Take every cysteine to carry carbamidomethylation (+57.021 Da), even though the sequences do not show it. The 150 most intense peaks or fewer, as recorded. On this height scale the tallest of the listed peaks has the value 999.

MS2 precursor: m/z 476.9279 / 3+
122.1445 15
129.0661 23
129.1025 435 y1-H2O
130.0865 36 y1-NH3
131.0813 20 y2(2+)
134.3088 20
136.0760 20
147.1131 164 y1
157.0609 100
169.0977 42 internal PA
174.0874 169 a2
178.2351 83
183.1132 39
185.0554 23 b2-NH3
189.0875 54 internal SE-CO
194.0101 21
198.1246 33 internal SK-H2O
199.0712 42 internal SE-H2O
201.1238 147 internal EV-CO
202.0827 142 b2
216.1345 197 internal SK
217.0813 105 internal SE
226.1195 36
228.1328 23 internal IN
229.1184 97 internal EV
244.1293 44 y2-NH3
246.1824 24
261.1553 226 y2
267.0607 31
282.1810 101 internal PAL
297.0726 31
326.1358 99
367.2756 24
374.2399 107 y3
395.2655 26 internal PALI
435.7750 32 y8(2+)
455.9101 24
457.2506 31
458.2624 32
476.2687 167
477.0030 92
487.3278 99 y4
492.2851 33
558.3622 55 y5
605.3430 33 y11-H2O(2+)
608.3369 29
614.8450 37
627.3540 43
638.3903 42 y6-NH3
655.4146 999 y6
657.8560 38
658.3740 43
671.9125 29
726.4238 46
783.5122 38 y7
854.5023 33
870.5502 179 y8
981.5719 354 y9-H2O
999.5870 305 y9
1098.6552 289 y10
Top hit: NSEVESKPALINK
Conf.: 99%
Matched intensity: 79% | Source protein: Glycine cleavage system H protein (LOC113504298, A0A7E5WQB5) | Taxon: Trichoplusia ni | Measured neutral mass: 1427.762 Da | Order not fixed by the main ion series: N1-S2

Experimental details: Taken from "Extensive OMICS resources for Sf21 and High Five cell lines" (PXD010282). The study's record names Spodoptera frugiperda and Trichoplusia ni. The sample: strain: High Five; material: cells; extract: tryptic peptides, high pH reversed-phase prefractionated; method: MaxQuant Andromeda peak list, HCD FTMS. Digestion enzyme: trypsin. Peaks come from MaxQuant's processed lists, in which most multiply charged fragments are given as 1+.